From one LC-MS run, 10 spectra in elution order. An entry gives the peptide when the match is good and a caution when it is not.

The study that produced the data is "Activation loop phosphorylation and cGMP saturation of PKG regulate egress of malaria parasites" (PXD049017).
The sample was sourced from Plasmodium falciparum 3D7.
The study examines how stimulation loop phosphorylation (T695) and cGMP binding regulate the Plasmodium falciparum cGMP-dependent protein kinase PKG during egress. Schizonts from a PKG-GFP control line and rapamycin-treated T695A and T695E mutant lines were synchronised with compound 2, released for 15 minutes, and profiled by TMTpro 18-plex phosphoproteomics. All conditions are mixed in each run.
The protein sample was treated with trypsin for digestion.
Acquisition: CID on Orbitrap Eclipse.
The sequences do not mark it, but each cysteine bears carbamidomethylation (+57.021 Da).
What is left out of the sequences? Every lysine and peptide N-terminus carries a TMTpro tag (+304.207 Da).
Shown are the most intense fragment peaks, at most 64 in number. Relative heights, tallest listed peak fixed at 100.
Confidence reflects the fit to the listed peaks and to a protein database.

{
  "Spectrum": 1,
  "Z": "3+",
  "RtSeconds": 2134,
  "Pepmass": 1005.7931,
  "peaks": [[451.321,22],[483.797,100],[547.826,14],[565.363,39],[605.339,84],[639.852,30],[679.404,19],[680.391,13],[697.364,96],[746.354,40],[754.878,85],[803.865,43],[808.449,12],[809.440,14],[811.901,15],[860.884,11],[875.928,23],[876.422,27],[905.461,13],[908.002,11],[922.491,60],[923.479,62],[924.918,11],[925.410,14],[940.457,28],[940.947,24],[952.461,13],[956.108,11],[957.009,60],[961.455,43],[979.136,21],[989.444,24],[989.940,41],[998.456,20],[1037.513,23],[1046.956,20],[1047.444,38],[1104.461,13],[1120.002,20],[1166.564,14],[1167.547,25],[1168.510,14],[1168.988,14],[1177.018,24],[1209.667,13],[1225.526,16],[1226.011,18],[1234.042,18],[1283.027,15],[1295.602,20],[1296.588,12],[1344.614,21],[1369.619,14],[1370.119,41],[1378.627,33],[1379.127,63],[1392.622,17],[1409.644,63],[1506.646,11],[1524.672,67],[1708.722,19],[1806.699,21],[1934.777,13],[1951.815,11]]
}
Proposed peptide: NKDQDS[+79.9663]DN[+0.9840]NEEDNENNK (prob. 90%)
Annotation:
ion	m/z
y1	451.321
y2	565.363
y3	679.404
y4	808.449
y5	922.491
y6	1037.513
y7	1166.564
y8	1295.602
y9	1409.644
y10	1524.672
y12	1806.699
b3(2+)	483.797
b4(2+)	547.826
b5	1209.667
b5(2+)	605.339
b7(2+)	746.354
b8(2+)	803.865
b9(2+)	860.884
b10(2+)	925.410
b12(2+)	1047.444
b13(2+)	1104.461
b14(2+)	1168.988
b15(2+)	1226.011
b16(2+)	1283.027
y5-NH3	905.461
y9-NH3	1392.622
y12-H3PO4	1708.722
y14-H3PO4	1951.815
b6-H3PO4(2+)	639.852
b7-H3PO4(2+)	697.364
b8-H3PO4(2+)	754.878
b9-H3PO4(2+)	811.901
b10-H3PO4(2+)	876.422
b11-H3PO4(2+)	940.947
b12-H3PO4(2+)	998.456
b14-H3PO4(2+)	1120.002
b15-H3PO4(2+)	1177.018
b16-H3PO4(2+)	1234.042

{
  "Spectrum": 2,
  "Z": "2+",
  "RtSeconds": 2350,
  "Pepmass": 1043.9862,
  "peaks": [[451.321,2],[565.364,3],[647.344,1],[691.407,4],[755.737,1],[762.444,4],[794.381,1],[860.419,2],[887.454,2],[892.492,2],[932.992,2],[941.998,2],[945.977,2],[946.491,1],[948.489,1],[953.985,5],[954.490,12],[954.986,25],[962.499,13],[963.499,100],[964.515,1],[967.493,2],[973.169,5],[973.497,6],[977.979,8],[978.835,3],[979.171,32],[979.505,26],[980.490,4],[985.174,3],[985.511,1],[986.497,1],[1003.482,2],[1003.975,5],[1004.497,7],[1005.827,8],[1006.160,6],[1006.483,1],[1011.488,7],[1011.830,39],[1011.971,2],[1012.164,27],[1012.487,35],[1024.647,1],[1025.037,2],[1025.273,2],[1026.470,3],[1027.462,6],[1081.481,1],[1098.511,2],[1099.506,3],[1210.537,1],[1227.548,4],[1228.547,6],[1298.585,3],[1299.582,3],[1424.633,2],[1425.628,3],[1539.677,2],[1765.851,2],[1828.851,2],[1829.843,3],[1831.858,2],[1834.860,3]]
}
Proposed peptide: NNNM[+15.9949]TMAEAGS[+79.9663]NK via the M+1 peak (prob. 85%) / NNNMTM[+15.9949]AEAGS[+79.9663]NK via the M+1 peak (prob. 5%)
Annotation for the first candidate:
ion	m/z
y1	451.321
y2	565.364
y5	860.419
b3	647.344
b4	794.381
b6	1026.470
y4-H3PO4	691.407
y5-H3PO4	762.444
p-CH4SO(2+)	1011.488

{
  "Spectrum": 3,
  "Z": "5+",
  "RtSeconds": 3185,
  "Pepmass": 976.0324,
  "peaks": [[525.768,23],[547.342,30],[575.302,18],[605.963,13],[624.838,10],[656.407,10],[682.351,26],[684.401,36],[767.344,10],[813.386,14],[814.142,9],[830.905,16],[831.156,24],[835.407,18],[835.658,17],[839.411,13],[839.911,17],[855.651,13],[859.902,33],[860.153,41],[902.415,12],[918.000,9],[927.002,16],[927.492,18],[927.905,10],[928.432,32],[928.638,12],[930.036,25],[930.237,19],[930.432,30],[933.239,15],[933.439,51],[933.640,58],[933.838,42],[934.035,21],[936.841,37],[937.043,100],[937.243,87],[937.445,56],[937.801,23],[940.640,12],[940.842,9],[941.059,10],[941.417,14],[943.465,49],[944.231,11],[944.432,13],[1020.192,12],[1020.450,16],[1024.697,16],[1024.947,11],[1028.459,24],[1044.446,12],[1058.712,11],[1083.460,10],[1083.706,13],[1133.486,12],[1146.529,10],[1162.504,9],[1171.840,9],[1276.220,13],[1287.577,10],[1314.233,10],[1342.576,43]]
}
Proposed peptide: IEHHNDVVDQGEHVQHEETS[+79.9663]DKNS[+79.9663]PSNNYSNYNNR via the M+1 peak (prob. 55%) / IEHHNDVVDQGEHVQHEET[+79.9663]SDKNS[+79.9663]PSNNYSNYNNR via the M+1 peak (prob. 30%) / other (prob. 15%)
Annotation for the first candidate:
ion	m/z
y6	767.344
y8	1044.446
y11	1342.576
y14(2+)	1028.459
b2	547.342
b3	684.401
b6(2+)	525.768
b7(2+)	575.302
b8(2+)	624.838
b9(2+)	682.351
b12(2+)	839.411
b12-NH3(2+)	830.905
a3	656.407
b12(2+) 13C	839.911

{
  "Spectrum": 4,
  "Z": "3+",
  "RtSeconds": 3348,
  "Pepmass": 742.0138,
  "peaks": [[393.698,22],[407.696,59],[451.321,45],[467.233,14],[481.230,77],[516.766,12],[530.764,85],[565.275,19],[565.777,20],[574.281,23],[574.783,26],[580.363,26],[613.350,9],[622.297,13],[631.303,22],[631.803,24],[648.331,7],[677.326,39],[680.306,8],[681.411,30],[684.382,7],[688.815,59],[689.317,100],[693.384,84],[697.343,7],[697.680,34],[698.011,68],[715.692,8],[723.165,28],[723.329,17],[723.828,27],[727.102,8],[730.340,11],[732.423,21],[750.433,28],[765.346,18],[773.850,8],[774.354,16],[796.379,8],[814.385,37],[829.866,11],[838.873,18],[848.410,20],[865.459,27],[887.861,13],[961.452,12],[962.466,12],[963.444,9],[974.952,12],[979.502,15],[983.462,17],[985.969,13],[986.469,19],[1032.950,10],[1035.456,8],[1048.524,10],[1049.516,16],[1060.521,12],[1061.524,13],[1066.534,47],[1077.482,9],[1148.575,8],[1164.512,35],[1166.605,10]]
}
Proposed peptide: PCDHFVSNDS[+79.9663]TEK (prob. 98%)
Annotation:
ion	m/z
y1	451.321
y2	580.363
y3	681.411
y4	848.410
y5	963.444
y6	1077.482
y7	1164.512
y10(2+)	774.354
b3	677.326
b4	814.385
b4(2+)	407.696
b5	961.452
b5(2+)	481.230
b6	1060.521
b6(2+)	530.764
b7(2+)	574.281
b8(2+)	631.303
b9(2+)	688.815
y4-H3PO4	750.433
y5-H3PO4	865.459
y6-H3PO4	979.502
y7-H3PO4	1066.534
y10-H2O(2+)	765.346
b4-H2O	796.379
b7-H2O(2+)	565.275
b8-H2O(2+)	622.297
b9-NH3(2+)	680.306
b10-H3PO4(2+)	723.329
b11-H3PO4(2+)	773.850
b7-H2O(2+) 13C	565.777
b7(2+) 13C	574.783
b8(2+) 13C	631.803
b10-H3PO4(2+) 13C	723.828
b6 13C	1061.524

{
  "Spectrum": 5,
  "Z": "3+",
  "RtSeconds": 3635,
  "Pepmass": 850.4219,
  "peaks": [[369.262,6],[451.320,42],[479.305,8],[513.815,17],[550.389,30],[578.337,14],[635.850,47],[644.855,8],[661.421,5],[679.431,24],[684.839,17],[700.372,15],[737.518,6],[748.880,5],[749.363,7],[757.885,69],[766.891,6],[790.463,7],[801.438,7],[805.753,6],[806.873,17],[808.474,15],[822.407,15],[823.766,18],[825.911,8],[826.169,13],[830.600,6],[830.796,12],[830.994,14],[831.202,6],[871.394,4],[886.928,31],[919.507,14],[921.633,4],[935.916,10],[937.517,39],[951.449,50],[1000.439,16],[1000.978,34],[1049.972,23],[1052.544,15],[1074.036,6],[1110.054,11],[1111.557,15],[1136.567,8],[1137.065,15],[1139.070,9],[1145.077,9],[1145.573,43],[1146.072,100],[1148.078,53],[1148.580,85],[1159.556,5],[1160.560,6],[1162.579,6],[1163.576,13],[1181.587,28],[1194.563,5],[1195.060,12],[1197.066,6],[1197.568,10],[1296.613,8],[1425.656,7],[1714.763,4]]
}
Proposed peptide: KGYS[+79.9663]EDEDEEEVK (prob. 99%)
Annotation:
ion	m/z
y1	451.320
y2	550.389
y3	679.431
y4	808.474
y5	937.517
y6	1052.544
y7	1181.587
y8	1296.613
y9	1425.656
b1	737.518
b1(2+)	369.262
b3(2+)	479.305
b6(2+)	684.839
b7(2+)	749.363
b8(2+)	806.873
b9(2+)	871.394
b10(2+)	935.916
b11(2+)	1000.439
b12(2+)	1049.972
y3-H2O	661.421
y4-H2O	790.463
y5-H2O	919.507
y7-H2O	1163.576
y12-H3PO4	1714.763
b4-H3PO4(2+)	513.815
b5-H3PO4(2+)	578.337
b6-H3PO4(2+)	635.850
b7-H3PO4(2+)	700.372
b8-H3PO4(2+)	757.885
b9-H3PO4(2+)	822.407
b10-H3PO4(2+)	886.928
b11-H3PO4(2+)	951.449
b12-H3PO4(2+)	1000.978

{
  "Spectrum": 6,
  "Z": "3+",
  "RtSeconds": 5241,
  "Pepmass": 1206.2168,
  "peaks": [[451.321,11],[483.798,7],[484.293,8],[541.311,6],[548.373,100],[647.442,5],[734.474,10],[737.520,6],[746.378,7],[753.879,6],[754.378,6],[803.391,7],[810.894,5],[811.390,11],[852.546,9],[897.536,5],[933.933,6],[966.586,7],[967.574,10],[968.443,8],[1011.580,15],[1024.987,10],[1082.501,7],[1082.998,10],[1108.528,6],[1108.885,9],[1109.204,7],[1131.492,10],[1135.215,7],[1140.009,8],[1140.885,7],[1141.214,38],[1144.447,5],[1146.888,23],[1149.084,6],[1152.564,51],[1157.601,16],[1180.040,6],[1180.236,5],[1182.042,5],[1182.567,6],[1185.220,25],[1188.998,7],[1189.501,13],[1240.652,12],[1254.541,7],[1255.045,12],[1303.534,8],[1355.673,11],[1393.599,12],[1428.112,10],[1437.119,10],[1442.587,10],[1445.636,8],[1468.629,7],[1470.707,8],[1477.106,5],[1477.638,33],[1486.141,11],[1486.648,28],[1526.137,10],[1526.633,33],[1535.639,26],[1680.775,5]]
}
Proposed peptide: KN[+0.9840]DNY[+79.9663]M[+15.9949]DDNMSIDDNDNYSVPK (prob. 50%) / KNDN[+0.9840]Y[+79.9663]M[+15.9949]DDNMSIDDNDNYSVPK (prob. 25%) / KNDNY[+79.9663]M[+15.9949]DDN[+0.9840]MSIDDNDNYSVPK (prob. 5%) / other (prob. 20%)
Annotation for the first candidate:
ion	m/z
y1	451.321
y2	548.373
y3	647.442
y4	734.474
y5	897.536
y6	1011.580
y8	1240.652
y9	1355.673
y10	1470.707
b1	737.520
b2	852.546
b3	967.574
b3(2+)	484.293
b4(2+)	541.311
b13(2+)	1131.492
b14(2+)	1188.998
b16(2+)	1303.534
b20-H2O(2+)	1526.137
b20-NH3(2+)	1526.633
b14(2+) 13C	1189.501

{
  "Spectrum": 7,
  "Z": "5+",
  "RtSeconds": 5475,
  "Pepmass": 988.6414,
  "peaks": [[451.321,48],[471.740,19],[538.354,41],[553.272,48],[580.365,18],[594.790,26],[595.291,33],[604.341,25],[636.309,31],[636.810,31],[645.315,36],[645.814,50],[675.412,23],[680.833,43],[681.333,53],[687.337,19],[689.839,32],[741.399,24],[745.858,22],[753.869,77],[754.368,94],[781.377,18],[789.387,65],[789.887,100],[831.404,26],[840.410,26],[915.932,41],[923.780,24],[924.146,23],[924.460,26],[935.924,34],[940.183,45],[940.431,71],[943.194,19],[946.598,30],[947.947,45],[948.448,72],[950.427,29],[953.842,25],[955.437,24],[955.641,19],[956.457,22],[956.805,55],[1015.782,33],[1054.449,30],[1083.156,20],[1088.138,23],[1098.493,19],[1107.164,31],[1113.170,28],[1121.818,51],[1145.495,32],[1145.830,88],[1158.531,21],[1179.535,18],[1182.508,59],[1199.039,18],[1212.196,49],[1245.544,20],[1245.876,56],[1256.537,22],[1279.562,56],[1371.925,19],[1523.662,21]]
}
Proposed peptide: NANHSNYTTAQATTN[+0.9840]GYEAIGENTFEHGT[+79.9663]SFENCFHSK (prob. 80%) / other (prob. 20%)
Annotation:
ion	m/z
y1	451.321
y2	538.354
y3	675.412
y18(2+)	1256.537
y23(3+)	1015.782
b3	604.341
b4	741.399
b6(2+)	471.740
b7(2+)	553.272
b10(2+)	689.839
b11(2+)	753.869
b12(2+)	789.387
b15(2+)	947.947
b6-H2O	924.460
b8-H2O(2+)	594.790
b9-H2O(2+)	645.315
b10-H2O(2+)	680.833
b13-NH3(2+)	831.404
b8-H2O(2+) 13C	595.291
b9-H2O(2+) 13C	645.814
b10-H2O(2+) 13C	681.333
b11(2+) 13C	754.368
b12(2+) 13C	789.887
b15(2+) 13C	948.448

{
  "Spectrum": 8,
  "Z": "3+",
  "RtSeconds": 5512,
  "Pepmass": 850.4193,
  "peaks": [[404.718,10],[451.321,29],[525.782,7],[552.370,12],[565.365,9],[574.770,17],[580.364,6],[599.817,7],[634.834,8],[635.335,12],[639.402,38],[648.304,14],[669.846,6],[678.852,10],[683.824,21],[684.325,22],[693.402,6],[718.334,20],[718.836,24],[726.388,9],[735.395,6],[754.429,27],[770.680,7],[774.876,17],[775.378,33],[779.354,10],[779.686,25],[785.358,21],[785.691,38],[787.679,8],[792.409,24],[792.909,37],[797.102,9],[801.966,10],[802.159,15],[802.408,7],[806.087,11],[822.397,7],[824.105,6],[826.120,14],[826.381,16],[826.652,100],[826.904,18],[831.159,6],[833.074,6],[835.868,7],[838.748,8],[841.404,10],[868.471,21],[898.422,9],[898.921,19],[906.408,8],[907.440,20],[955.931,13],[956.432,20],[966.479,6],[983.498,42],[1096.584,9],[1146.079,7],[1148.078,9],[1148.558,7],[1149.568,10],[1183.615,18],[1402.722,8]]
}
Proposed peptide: RY[+79.9663]SDIEFASLN[+0.9840]NDSTK (prob. 85%) / other (prob. 15%)
Annotation:
ion	m/z
y1	451.321
y2	552.370
y3	639.402
y4	754.429
y5	868.471
y6	983.498
y7	1096.584
y8	1183.615
b4	906.408
b6(2+)	574.770
b7(2+)	648.304
b8(2+)	683.824
b11(2+)	841.404
b12(2+)	898.422
b13(2+)	955.931
y6-NH3	966.479
b9-H2O(2+)	718.334
b10-H2O(2+)	774.876
b8(2+) 13C	684.325
b9-H2O(2+) 13C	718.836
b13(2+) 13C	956.432

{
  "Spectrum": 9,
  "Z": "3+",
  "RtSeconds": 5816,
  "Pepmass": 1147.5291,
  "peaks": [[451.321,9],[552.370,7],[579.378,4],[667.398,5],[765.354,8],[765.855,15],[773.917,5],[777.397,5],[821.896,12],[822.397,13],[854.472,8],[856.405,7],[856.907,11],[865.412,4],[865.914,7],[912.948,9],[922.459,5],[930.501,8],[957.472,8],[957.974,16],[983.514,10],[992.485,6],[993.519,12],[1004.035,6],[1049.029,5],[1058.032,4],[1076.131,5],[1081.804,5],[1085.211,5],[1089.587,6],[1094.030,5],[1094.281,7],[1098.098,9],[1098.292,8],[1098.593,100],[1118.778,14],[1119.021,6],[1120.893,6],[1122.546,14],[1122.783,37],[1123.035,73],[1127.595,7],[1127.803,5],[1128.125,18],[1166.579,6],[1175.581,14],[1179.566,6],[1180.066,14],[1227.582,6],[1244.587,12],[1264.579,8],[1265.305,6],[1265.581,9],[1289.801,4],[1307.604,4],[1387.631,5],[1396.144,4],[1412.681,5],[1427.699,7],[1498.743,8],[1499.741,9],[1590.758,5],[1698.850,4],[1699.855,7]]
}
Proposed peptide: LCEEQGQDHQ[+0.9840]ISIASLEDEGS[+79.9663]YNK via the M+1 peak (prob. 50%) / LCEEQGQ[+0.9840]DHQISIASLEDEGS[+79.9663]YNK via the M+1 peak (prob. 20%) / LCEEQ[+0.9840]GQDHQISIASLEDEGS[+79.9663]YNK via the M+1 peak (prob. 15%) / other (prob. 15%)
Annotation for the first candidate:
ion	m/z
y1	451.321
b8	1264.579
b10(2+)	765.855
b11(2+)	822.397
b12(2+)	865.914
b13(2+)	922.459
b14(2+)	957.974
b16(2+)	1058.032
b17(2+)	1122.546
b18(2+)	1180.066
b19(2+)	1244.587
y5-H3PO4	854.472
y6-H3PO4	983.514
y8-H3PO4	1227.582
y10-H3PO4	1427.699
y11-H3PO4	1498.743
y13-H3PO4	1698.850
b12-H2O(2+)	856.907
b15-H2O(2+)	992.485
b16-H2O(2+)	1049.029
b21-H3PO4(2+)	1307.604
b8 13C	1265.581
y11-H3PO4 13C	1499.741
y13-H3PO4 13C	1699.855

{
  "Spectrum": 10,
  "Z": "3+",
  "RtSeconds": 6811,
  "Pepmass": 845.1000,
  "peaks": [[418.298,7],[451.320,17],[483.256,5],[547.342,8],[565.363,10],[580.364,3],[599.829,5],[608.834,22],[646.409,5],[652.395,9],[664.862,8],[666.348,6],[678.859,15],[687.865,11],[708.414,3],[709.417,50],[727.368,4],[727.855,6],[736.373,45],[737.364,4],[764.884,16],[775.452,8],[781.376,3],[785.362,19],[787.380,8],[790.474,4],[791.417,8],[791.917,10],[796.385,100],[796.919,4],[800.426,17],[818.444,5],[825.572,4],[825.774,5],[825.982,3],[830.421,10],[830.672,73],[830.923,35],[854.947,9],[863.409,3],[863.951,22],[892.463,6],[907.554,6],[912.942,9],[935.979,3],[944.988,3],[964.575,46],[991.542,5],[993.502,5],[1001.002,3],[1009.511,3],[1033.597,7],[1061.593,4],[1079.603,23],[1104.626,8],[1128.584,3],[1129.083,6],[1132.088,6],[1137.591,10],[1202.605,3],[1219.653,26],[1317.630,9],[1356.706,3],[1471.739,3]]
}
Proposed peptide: IEVES[+79.9663]FLDHN[+0.9840]GVVGSNK (prob. 90%)
Annotation:
ion	m/z
y1	451.320
y2	565.363
y3	652.395
y4	709.417
y6	907.554
y7	964.575
y8	1079.603
y9(2+)	608.834
y10(2+)	666.348
b1	418.298
b2	547.342
b3	646.409
b4	775.452
b7	1202.605
b8	1317.630
b9(2+)	727.855
b10(2+)	785.362
b12(2+)	863.409
b13(2+)	912.942
y5-H2O	790.474
y8-H2O	1061.593
y9-H2O(2+)	599.829
y15-H3PO4(2+)	944.988
y16-H3PO4(2+)	1009.511
b6-H3PO4	991.542
b7-H3PO4	1104.626
b8-H3PO4	1219.653
b9-H3PO4	1356.706
b9-H3PO4(2+)	678.859
b10-H3PO4	1471.739
b10-H3PO4(2+)	736.373
b11-H3PO4(2+)	764.884
b13-H3PO4(2+)	863.951
b14-H3PO4(2+)	892.463
b15-H3PO4(2+)	935.979